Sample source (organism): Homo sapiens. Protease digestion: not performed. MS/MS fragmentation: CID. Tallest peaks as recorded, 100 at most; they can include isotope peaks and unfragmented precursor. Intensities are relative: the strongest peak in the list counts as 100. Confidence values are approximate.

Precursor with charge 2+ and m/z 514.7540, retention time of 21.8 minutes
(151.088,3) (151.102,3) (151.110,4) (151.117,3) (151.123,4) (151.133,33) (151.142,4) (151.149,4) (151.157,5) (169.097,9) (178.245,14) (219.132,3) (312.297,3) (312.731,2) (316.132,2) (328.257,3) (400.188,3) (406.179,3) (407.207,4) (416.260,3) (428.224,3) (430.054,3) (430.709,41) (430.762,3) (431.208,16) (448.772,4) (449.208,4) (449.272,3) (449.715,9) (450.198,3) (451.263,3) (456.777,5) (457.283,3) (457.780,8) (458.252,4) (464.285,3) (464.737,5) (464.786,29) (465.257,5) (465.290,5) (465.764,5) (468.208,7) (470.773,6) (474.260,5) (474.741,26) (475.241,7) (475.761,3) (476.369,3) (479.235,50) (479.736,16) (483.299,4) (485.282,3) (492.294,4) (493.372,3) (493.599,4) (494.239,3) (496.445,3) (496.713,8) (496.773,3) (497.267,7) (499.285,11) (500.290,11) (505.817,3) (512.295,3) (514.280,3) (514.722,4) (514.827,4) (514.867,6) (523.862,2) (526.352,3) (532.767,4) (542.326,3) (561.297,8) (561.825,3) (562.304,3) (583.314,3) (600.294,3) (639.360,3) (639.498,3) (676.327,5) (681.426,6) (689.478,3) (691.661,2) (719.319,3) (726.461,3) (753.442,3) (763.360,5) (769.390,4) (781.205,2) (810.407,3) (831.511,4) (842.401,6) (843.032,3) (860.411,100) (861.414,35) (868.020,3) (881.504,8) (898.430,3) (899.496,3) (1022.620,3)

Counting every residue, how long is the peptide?
10 residues in total.

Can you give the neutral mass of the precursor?
First m/z − 1.00728, then × 2: 1027.493 Da.

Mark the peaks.
219.132 = y2 +SL, 561.297 = y5 +GRE, 676.327 = y6 +D, 763.360 = y7 +S, 860.411 = y8 +P, 430.709 = y8++, 479.235 = y9++ +P, 169.097 = b2 +AP, 468.208 = b5 +PSD, 449.208 = b9++, 842.401 = y8-H2O, 151.088 = b2-H2O, 450.198 = b5-H2O, 431.208 = y8++ isotope, 479.736 = y9++ isotope, 562.304 = y5 isotope, 861.414 = y8 isotope

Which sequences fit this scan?
1. APPSDGRESL - 0.99

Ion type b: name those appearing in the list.
b2, b5 and b9.

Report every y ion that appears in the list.
y2, y5, y6, y7, y8 and y9.

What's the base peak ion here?
The peak at m/z 860.411 belongs to y8, i.e. the last 8 residues (PSDGRESL), charge 1+.